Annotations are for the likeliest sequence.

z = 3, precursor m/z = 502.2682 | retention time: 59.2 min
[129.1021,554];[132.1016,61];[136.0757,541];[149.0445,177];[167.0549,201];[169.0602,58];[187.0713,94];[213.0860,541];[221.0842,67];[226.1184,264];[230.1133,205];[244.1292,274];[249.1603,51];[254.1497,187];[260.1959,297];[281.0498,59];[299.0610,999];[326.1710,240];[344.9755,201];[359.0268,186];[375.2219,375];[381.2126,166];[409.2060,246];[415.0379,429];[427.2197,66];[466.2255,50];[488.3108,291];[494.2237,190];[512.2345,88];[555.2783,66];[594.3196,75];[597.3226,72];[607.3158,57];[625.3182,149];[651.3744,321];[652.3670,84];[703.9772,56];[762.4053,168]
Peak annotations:
132.1016  y1
260.1959  y2
375.2219  y3
488.3108  y4
651.3744  y5
187.0713  b2
512.2345  b5
625.3182  b6
762.4053  y6-NH3
381.2126  y6-H2O²⁺
594.3196  y10-H2O²⁺
169.0602  b2-H2O
494.2237  b5-H2O
607.3158  b6-H2O
597.3226  a6
326.1710  internal LPD
427.2197  internal PDLT
555.2783  internal PDLTQ
136.0757  immonium Y
Sequences that fit:
1. EGLPDLTQYLDKL (99%)
Formula: C68H109N15O23; Calculated monoisotopic mass: 1503.7821 Da; Error: +0.5 ppm; Residues the ladder does not order: E1-G2, L3-D5, T7-Q8

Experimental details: Sample details: material: salivary glands (mature females); extract: soluble protein, trypsin digest. The protein sample was treated with trypsin for digestion. Instrument for these spectra: Q Exactive Plus.